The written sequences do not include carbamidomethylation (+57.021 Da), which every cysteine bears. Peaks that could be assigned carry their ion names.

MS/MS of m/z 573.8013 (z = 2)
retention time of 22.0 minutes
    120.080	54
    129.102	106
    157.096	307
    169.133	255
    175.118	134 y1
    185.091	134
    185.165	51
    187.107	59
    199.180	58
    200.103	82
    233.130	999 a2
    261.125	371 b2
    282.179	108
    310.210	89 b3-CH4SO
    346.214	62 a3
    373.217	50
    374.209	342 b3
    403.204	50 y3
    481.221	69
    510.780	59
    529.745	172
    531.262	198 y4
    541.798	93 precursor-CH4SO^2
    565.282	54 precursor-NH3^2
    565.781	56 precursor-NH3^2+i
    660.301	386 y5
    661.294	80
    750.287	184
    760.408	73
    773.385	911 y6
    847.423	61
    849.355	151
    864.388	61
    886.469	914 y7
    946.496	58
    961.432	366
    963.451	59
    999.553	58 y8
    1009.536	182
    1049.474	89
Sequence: M[+15.9949]IILEQNNR (high)
Elemental formula: C47H83N15O16S | Theoretical neutral mass: 1145.5863 Da | Precursor error: +1.5 ppm | Explained intensity: 62% | Protein match: Probable actin-related protein 2/3 complex subunit 2 (arx-4, Q8WTM6) | Residues: 1-9 | Protein's organism: Caenorhabditis elegans | Neutral mass: 1145.588 Da | Residues whose order the peaks leave open: none

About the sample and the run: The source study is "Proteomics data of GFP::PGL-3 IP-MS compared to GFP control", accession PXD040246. The specimen is from Caenorhabditis elegans. Proteins were cut into peptides with trypsin. Recorded with HCD fragmentation (instrument: Orbitrap Exploris 480).